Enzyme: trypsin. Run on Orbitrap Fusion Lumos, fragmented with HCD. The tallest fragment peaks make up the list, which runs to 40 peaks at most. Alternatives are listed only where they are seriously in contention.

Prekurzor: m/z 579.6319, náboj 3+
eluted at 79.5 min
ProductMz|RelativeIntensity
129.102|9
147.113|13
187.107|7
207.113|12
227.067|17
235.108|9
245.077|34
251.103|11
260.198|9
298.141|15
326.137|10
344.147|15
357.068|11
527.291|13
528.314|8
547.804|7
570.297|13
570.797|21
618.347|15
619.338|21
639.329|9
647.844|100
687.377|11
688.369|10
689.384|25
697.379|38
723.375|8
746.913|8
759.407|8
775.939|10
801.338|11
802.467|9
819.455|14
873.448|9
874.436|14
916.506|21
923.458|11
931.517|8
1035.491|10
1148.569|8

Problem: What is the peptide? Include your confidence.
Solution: EDVVGPSHNIAASEALK (very high, 99%)

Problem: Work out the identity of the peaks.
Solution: {"y13^2+": 647.844, "y14^2+": 697.379, "b2": 245.077, "y7": 689.384, "y12^2+": 619.338, "y9": 916.506, "b2-18": 227.067, "y6": 618.347, "b3": 344.147, "y10^2+": 527.291, "y1": 147.113, "y14-18^2+": 688.369, "b3-18": 326.137, "y13-17^2+": 639.329, "y2": 260.198, "y1-18": 129.102, "y8": 802.467, "y15^2+": 746.913}

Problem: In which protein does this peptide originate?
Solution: Tripeptidyl-peptidase 2 (tpp-2, Q09541), residues 184 to 200.